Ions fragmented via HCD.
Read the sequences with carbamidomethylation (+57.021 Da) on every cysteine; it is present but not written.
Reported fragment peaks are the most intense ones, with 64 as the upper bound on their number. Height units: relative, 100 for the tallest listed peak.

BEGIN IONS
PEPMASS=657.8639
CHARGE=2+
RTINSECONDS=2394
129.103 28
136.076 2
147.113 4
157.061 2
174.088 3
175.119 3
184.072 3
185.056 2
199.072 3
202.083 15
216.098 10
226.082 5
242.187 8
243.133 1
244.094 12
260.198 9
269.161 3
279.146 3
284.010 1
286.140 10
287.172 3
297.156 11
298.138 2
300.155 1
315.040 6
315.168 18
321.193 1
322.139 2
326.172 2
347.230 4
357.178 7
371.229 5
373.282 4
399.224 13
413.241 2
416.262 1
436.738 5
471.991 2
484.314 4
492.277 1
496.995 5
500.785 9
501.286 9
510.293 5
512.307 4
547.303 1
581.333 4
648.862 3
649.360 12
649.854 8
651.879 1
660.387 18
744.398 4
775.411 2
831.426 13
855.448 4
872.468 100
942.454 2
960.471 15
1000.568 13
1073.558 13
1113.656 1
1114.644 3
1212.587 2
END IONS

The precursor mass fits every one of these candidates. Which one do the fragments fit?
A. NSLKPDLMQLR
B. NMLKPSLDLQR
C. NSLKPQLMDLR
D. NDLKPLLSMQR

Choice A, NSLKPDLMQLR.

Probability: 0.99
Marked peaks: 872.47 y7, 660.39 y5, 315.17 b3, 202.08 b2, 1000.57 y8, 297.16 b3-H2O, 501.29 y8(2+) 13C, 500.79 y8(2+), 242.19 LK internal, 436.74 y7(2+), 855.45 y7-NH3, 184.07 b2-H2O, 174.09 a2, 648.86 p-H2O(2+), 287.17 a3, 175.12 y1, 775.41 y6, 298.14 b3-NH3, 326.17 PDL internal, 185.06 b2-NH3, 492.28 y8-NH3(2+), 1113.66 y9, 547.30 y4, 416.26 y3